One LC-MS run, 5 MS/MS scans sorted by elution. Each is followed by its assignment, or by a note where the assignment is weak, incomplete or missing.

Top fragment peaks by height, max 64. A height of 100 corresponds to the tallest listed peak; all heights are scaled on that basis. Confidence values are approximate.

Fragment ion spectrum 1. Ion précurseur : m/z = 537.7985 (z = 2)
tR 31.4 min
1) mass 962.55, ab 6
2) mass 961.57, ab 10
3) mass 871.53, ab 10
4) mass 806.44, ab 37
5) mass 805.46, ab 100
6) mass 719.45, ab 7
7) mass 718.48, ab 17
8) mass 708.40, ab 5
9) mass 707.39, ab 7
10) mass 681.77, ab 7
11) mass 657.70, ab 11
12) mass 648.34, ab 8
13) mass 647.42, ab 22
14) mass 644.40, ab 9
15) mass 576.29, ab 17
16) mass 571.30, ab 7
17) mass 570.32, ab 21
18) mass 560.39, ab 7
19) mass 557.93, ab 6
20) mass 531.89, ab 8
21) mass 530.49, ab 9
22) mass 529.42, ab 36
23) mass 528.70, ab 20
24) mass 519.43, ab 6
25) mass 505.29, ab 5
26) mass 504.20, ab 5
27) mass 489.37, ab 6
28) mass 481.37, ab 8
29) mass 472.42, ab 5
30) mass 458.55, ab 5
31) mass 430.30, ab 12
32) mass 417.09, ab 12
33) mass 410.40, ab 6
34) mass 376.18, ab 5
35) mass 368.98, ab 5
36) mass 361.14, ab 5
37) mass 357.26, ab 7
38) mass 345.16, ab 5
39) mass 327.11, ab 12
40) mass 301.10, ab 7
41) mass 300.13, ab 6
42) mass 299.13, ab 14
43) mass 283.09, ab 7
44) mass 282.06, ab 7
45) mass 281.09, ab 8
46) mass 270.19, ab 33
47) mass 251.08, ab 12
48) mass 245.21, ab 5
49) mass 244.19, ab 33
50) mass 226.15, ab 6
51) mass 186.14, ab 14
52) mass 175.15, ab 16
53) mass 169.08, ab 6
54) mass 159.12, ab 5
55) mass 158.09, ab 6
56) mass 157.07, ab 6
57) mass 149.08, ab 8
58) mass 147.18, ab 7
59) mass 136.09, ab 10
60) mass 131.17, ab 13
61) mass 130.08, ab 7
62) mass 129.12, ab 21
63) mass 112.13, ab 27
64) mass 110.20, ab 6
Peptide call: RISTLDVDR [0.35]
Peak assignments:
1) mass 962.55, ab 6, label unassigned
2) mass 961.57, ab 10, label unassigned
3) mass 871.53, ab 10, label unassigned
4) mass 806.44, ab 37, label y7 M+1
5) mass 805.46, ab 100, label y7
6) mass 719.45, ab 7, label y6 M+1
7) mass 718.48, ab 17, label y6
8) mass 708.40, ab 5, label unassigned
9) mass 707.39, ab 7, label unassigned
10) mass 681.77, ab 7, label unassigned
11) mass 657.70, ab 11, label unassigned
12) mass 648.34, ab 8, label unassigned
13) mass 647.42, ab 22, label unassigned
14) mass 644.40, ab 9, label unassigned
15) mass 576.29, ab 17, label unassigned
16) mass 571.30, ab 7, label unassigned
17) mass 570.32, ab 21, label unassigned
18) mass 560.39, ab 7, label unassigned
19) mass 557.93, ab 6, label unassigned
20) mass 531.89, ab 8, label unassigned
21) mass 530.49, ab 9, label unassigned
22) mass 529.42, ab 36, label unassigned
23) mass 528.70, ab 20, label p-H2O++
24) mass 519.43, ab 6, label unassigned
25) mass 505.29, ab 5, label unassigned
26) mass 504.20, ab 5, label y4
27) mass 489.37, ab 6, label unassigned
28) mass 481.37, ab 8, label unassigned
29) mass 472.42, ab 5, label unassigned
30) mass 458.55, ab 5, label unassigned
31) mass 430.30, ab 12, label a4
32) mass 417.09, ab 12, label unassigned
33) mass 410.40, ab 6, label unassigned
34) mass 376.18, ab 5, label unassigned
35) mass 368.98, ab 5, label unassigned
36) mass 361.14, ab 5, label unassigned
37) mass 357.26, ab 7, label b3
38) mass 345.16, ab 5, label unassigned
39) mass 327.11, ab 12, label unassigned
40) mass 301.10, ab 7, label unassigned
41) mass 300.13, ab 6, label unassigned
42) mass 299.13, ab 14, label unassigned
43) mass 283.09, ab 7, label unassigned
44) mass 282.06, ab 7, label unassigned
45) mass 281.09, ab 8, label unassigned
46) mass 270.19, ab 33, label b2
47) mass 251.08, ab 12, label unassigned
48) mass 245.21, ab 5, label unassigned
49) mass 244.19, ab 33, label unassigned
50) mass 226.15, ab 6, label unassigned
51) mass 186.14, ab 14, label unassigned
52) mass 175.15, ab 16, label y1
53) mass 169.08, ab 6, label unassigned
54) mass 159.12, ab 5, label unassigned
55) mass 158.09, ab 6, label unassigned
56) mass 157.07, ab 6, label y1-H2O
57) mass 149.08, ab 8, label unassigned
58) mass 147.18, ab 7, label unassigned
59) mass 136.09, ab 10, label unassigned
60) mass 131.17, ab 13, label unassigned
61) mass 130.08, ab 7, label unassigned
62) mass 129.12, ab 21, label a1
63) mass 112.13, ab 27, label unassigned
64) mass 110.20, ab 6, label unassigned

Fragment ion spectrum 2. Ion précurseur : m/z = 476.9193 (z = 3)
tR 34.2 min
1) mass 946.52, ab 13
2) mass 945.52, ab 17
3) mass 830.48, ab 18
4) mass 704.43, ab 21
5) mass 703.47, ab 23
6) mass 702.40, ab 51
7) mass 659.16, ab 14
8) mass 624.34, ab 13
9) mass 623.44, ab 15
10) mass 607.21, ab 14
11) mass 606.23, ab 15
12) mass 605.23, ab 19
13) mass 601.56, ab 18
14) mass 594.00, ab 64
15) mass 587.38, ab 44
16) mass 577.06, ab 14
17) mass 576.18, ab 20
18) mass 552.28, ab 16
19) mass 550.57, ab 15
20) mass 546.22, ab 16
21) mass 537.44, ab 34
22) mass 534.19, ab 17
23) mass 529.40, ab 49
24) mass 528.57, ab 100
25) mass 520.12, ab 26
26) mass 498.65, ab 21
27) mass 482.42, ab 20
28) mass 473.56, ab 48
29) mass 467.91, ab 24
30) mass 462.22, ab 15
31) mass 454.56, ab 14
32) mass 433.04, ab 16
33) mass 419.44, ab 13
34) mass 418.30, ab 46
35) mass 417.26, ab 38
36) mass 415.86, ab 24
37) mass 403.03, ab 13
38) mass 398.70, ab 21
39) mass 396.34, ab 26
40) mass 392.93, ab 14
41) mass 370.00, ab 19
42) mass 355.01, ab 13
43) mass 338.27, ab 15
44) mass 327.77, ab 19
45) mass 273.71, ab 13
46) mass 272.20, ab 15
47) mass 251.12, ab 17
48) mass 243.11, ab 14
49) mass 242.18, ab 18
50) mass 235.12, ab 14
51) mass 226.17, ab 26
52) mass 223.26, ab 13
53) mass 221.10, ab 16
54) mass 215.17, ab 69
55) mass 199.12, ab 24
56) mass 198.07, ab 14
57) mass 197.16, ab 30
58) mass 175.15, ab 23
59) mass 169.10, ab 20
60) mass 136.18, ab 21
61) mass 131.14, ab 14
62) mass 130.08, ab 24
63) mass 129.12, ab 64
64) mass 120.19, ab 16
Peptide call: EILQDKDGLNQR [0.98]
Modified residues: none | Chemical formula: C59H101N19O22 | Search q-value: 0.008 | Order taken from the database: E1-I2, G8-L9, N10-Q11
Peak assignments:
1) mass 946.52, ab 13, label y8 M+1
2) mass 945.52, ab 17, label y8
3) mass 830.48, ab 18, label y7
4) mass 704.43, ab 21, label unassigned
5) mass 703.47, ab 23, label y6 M+1
6) mass 702.40, ab 51, label y6
7) mass 659.16, ab 14, label unassigned
8) mass 624.34, ab 13, label unassigned
9) mass 623.44, ab 15, label unassigned
10) mass 607.21, ab 14, label unassigned
11) mass 606.23, ab 15, label unassigned
12) mass 605.23, ab 19, label unassigned
13) mass 601.56, ab 18, label unassigned
14) mass 594.00, ab 64, label y10++
15) mass 587.38, ab 44, label y5
16) mass 577.06, ab 14, label unassigned
17) mass 576.18, ab 20, label unassigned
18) mass 552.28, ab 16, label unassigned
19) mass 550.57, ab 15, label unassigned
20) mass 546.22, ab 16, label unassigned
21) mass 537.44, ab 34, label y9++
22) mass 534.19, ab 17, label unassigned
23) mass 529.40, ab 49, label unassigned
24) mass 528.57, ab 100, label unassigned
25) mass 520.12, ab 26, label unassigned
26) mass 498.65, ab 21, label unassigned
27) mass 482.42, ab 20, label unassigned
28) mass 473.56, ab 48, label y8++
29) mass 467.91, ab 24, label unassigned
30) mass 462.22, ab 15, label unassigned
31) mass 454.56, ab 14, label unassigned
32) mass 433.04, ab 16, label unassigned
33) mass 419.44, ab 13, label unassigned
34) mass 418.30, ab 46, label unassigned
35) mass 417.26, ab 38, label y3
36) mass 415.86, ab 24, label y7++
37) mass 403.03, ab 13, label unassigned
38) mass 398.70, ab 21, label unassigned
39) mass 396.34, ab 26, label unassigned
40) mass 392.93, ab 14, label unassigned
41) mass 370.00, ab 19, label unassigned
42) mass 355.01, ab 13, label unassigned
43) mass 338.27, ab 15, label b3-H2O
44) mass 327.77, ab 19, label unassigned
45) mass 273.71, ab 13, label unassigned
46) mass 272.20, ab 15, label unassigned
47) mass 251.12, ab 17, label unassigned
48) mass 243.11, ab 14, label unassigned
49) mass 242.18, ab 18, label unassigned
50) mass 235.12, ab 14, label unassigned
51) mass 226.17, ab 26, label unassigned
52) mass 223.26, ab 13, label unassigned
53) mass 221.10, ab 16, label unassigned
54) mass 215.17, ab 69, label a2
55) mass 199.12, ab 24, label unassigned
56) mass 198.07, ab 14, label unassigned
57) mass 197.16, ab 30, label unassigned
58) mass 175.15, ab 23, label y1
59) mass 169.10, ab 20, label unassigned
60) mass 136.18, ab 21, label unassigned
61) mass 131.14, ab 14, label unassigned
62) mass 130.08, ab 24, label unassigned
63) mass 129.12, ab 64, label unassigned
64) mass 120.19, ab 16, label unassigned

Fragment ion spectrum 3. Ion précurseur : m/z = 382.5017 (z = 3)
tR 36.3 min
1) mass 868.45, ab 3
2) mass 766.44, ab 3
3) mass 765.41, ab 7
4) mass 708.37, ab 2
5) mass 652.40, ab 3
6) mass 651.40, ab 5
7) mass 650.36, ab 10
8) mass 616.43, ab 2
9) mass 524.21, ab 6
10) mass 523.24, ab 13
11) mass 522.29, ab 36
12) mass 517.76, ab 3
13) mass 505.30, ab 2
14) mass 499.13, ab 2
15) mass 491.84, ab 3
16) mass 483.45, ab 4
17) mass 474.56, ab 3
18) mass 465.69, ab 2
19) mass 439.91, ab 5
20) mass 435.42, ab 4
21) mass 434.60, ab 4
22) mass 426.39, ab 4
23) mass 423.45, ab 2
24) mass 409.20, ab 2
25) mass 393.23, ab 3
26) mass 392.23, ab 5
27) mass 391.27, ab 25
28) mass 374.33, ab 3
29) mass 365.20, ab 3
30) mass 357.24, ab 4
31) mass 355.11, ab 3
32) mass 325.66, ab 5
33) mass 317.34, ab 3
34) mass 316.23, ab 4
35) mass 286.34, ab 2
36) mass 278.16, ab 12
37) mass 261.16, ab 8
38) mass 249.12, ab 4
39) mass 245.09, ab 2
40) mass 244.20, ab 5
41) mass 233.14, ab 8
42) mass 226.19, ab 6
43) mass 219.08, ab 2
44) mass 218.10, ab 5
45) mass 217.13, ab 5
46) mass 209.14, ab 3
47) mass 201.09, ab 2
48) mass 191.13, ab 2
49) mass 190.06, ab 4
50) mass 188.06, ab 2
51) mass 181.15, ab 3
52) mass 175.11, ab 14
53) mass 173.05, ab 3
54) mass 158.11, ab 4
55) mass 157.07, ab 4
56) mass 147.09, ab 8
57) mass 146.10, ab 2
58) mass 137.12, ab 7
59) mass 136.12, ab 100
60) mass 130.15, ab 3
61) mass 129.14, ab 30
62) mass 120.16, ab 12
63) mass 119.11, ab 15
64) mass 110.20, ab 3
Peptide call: YNCDKMICR [0.90]
Peak assignments:
1) mass 868.45, ab 3, label unassigned
2) mass 766.44, ab 3, label y6 M+1
3) mass 765.41, ab 7, label y6
4) mass 708.37, ab 2, label unassigned
5) mass 652.40, ab 3, label unassigned
6) mass 651.40, ab 5, label y5 M+1
7) mass 650.36, ab 10, label y5
8) mass 616.43, ab 2, label unassigned
9) mass 524.21, ab 6, label unassigned
10) mass 523.24, ab 13, label y4 M+1
11) mass 522.29, ab 36, label y4
12) mass 517.76, ab 3, label unassigned
13) mass 505.30, ab 2, label unassigned
14) mass 499.13, ab 2, label unassigned
15) mass 491.84, ab 3, label y8++
16) mass 483.45, ab 4, label unassigned
17) mass 474.56, ab 3, label unassigned
18) mass 465.69, ab 2, label unassigned
19) mass 439.91, ab 5, label unassigned
20) mass 435.42, ab 4, label unassigned
21) mass 434.60, ab 4, label unassigned
22) mass 426.39, ab 4, label unassigned
23) mass 423.45, ab 2, label unassigned
24) mass 409.20, ab 2, label unassigned
25) mass 393.23, ab 3, label unassigned
26) mass 392.23, ab 5, label y3 M+1
27) mass 391.27, ab 25, label y3
28) mass 374.33, ab 3, label unassigned
29) mass 365.20, ab 3, label unassigned
30) mass 357.24, ab 4, label unassigned
31) mass 355.11, ab 3, label unassigned
32) mass 325.66, ab 5, label y5++
33) mass 317.34, ab 3, label unassigned
34) mass 316.23, ab 4, label unassigned
35) mass 286.34, ab 2, label unassigned
36) mass 278.16, ab 12, label y2 or b2
37) mass 261.16, ab 8, label unassigned
38) mass 249.12, ab 4, label unassigned
39) mass 245.09, ab 2, label unassigned
40) mass 244.20, ab 5, label unassigned
41) mass 233.14, ab 8, label unassigned
42) mass 226.19, ab 6, label unassigned
43) mass 219.08, ab 2, label unassigned
44) mass 218.10, ab 5, label unassigned
45) mass 217.13, ab 5, label unassigned
46) mass 209.14, ab 3, label unassigned
47) mass 201.09, ab 2, label unassigned
48) mass 191.13, ab 2, label unassigned
49) mass 190.06, ab 4, label unassigned
50) mass 188.06, ab 2, label unassigned
51) mass 181.15, ab 3, label unassigned
52) mass 175.11, ab 14, label y1
53) mass 173.05, ab 3, label unassigned
54) mass 158.11, ab 4, label unassigned
55) mass 157.07, ab 4, label unassigned
56) mass 147.09, ab 8, label unassigned
57) mass 146.10, ab 2, label unassigned
58) mass 137.12, ab 7, label unassigned
59) mass 136.12, ab 100, label immonium Y
60) mass 130.15, ab 3, label unassigned
61) mass 129.14, ab 30, label unassigned
62) mass 120.16, ab 12, label unassigned
63) mass 119.11, ab 15, label unassigned
64) mass 110.20, ab 3, label unassigned

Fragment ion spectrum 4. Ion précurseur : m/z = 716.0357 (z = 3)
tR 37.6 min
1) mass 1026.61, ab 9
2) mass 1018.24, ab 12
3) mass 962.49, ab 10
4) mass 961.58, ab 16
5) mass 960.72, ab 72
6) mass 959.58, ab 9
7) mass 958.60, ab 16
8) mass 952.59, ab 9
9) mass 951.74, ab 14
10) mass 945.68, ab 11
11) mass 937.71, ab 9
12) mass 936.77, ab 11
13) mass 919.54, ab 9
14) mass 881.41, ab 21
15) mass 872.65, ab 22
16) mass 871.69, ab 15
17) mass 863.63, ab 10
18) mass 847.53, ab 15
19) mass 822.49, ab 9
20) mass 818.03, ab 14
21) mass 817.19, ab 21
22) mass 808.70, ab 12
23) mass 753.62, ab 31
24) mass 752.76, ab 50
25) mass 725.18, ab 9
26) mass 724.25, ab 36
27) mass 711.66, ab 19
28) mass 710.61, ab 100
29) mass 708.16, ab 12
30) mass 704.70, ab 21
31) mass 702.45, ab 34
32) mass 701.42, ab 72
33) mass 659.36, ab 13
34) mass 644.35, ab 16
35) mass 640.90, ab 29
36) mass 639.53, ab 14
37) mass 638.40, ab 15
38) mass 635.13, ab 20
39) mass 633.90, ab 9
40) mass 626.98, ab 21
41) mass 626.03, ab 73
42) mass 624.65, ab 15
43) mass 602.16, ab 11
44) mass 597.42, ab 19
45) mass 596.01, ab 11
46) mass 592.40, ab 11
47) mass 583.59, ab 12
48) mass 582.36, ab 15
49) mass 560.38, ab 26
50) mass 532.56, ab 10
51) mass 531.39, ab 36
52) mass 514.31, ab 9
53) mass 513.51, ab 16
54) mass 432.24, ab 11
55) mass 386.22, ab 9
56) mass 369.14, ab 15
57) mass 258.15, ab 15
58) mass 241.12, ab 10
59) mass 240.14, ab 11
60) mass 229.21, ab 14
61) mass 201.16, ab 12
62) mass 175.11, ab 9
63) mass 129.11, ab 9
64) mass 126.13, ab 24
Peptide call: QEQQEGPVGPAPSRPALQEK [0.90]
Modified residues: none | Chemical formula: C91H148N28O32 | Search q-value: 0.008 | Order taken from the database: Q1-Q4, P7-V8, P10-A11, P12-K20
Peak assignments:
1) mass 1026.61, ab 9, label unassigned
2) mass 1018.24, ab 12, label unassigned
3) mass 962.49, ab 10, label unassigned
4) mass 961.58, ab 16, label unassigned
5) mass 960.72, ab 72, label unassigned
6) mass 959.58, ab 9, label unassigned
7) mass 958.60, ab 16, label unassigned
8) mass 952.59, ab 9, label unassigned
9) mass 951.74, ab 14, label unassigned
10) mass 945.68, ab 11, label unassigned
11) mass 937.71, ab 9, label unassigned
12) mass 936.77, ab 11, label unassigned
13) mass 919.54, ab 9, label unassigned
14) mass 881.41, ab 21, label unassigned
15) mass 872.65, ab 22, label unassigned
16) mass 871.69, ab 15, label unassigned
17) mass 863.63, ab 10, label unassigned
18) mass 847.53, ab 15, label unassigned
19) mass 822.49, ab 9, label unassigned
20) mass 818.03, ab 14, label unassigned
21) mass 817.19, ab 21, label y16++
22) mass 808.70, ab 12, label unassigned
23) mass 753.62, ab 31, label unassigned
24) mass 752.76, ab 50, label y15++
25) mass 725.18, ab 9, label unassigned
26) mass 724.25, ab 36, label y14++
27) mass 711.66, ab 19, label unassigned
28) mass 710.61, ab 100, label unassigned
29) mass 708.16, ab 12, label unassigned
30) mass 704.70, ab 21, label unassigned
31) mass 702.45, ab 34, label unassigned
32) mass 701.42, ab 72, label unassigned
33) mass 659.36, ab 13, label unassigned
34) mass 644.35, ab 16, label unassigned
35) mass 640.90, ab 29, label unassigned
36) mass 639.53, ab 14, label unassigned
37) mass 638.40, ab 15, label unassigned
38) mass 635.13, ab 20, label unassigned
39) mass 633.90, ab 9, label unassigned
40) mass 626.98, ab 21, label unassigned
41) mass 626.03, ab 73, label y12++
42) mass 624.65, ab 15, label unassigned
43) mass 602.16, ab 11, label unassigned
44) mass 597.42, ab 19, label y11++
45) mass 596.01, ab 11, label unassigned
46) mass 592.40, ab 11, label unassigned
47) mass 583.59, ab 12, label unassigned
48) mass 582.36, ab 15, label unassigned
49) mass 560.38, ab 26, label unassigned
50) mass 532.56, ab 10, label unassigned
51) mass 531.39, ab 36, label unassigned
52) mass 514.31, ab 9, label unassigned
53) mass 513.51, ab 16, label y9++
54) mass 432.24, ab 11, label unassigned
55) mass 386.22, ab 9, label b3 or y3-H2O
56) mass 369.14, ab 15, label b3-NH3
57) mass 258.15, ab 15, label b2 or y2-H2O
58) mass 241.12, ab 10, label unassigned
59) mass 240.14, ab 11, label b2-H2O
60) mass 229.21, ab 14, label unassigned
61) mass 201.16, ab 12, label unassigned
62) mass 175.11, ab 9, label unassigned
63) mass 129.11, ab 9, label y1-H2O
64) mass 126.13, ab 24, label unassigned

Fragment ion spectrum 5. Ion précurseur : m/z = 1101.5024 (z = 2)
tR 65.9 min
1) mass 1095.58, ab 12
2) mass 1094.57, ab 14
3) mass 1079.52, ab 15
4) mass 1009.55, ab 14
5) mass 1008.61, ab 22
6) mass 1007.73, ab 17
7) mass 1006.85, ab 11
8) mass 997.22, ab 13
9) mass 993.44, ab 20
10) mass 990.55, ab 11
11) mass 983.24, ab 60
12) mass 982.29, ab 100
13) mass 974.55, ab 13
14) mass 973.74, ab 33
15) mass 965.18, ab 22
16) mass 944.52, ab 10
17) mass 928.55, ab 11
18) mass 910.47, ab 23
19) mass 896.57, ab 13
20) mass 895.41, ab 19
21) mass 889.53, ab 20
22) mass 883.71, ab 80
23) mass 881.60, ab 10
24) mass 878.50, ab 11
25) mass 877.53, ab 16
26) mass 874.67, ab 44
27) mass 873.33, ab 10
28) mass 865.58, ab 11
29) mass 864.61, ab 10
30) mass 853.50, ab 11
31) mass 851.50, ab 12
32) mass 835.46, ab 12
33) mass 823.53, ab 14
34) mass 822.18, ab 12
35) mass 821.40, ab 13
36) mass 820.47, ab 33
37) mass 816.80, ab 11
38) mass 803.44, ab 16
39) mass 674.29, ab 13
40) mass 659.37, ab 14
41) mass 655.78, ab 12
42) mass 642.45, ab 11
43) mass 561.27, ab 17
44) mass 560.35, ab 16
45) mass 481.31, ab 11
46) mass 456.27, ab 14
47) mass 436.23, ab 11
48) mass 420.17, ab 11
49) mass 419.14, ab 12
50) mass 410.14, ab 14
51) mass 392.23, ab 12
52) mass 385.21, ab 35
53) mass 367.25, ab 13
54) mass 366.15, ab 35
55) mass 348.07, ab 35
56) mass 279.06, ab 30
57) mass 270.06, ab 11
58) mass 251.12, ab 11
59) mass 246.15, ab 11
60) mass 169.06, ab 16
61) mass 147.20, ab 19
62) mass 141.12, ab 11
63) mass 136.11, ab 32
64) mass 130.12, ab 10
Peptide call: no confident match

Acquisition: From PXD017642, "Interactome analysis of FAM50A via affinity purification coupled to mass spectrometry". Material from Homo sapiens was analysed. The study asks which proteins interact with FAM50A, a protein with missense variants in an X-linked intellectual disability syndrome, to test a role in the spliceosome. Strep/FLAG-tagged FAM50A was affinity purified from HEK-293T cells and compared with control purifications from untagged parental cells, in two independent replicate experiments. Conditions of this sample: strain: HEK-293T/17; material: cells, whole-cell extract; extract: streptavidin affinity purification, on-bead tryptic digest. The protease here was trypsin. Fragment spectra were generated by HCD and measured on Orbitrap Fusion. MS2 resolution: low (0.5 m/z tolerance).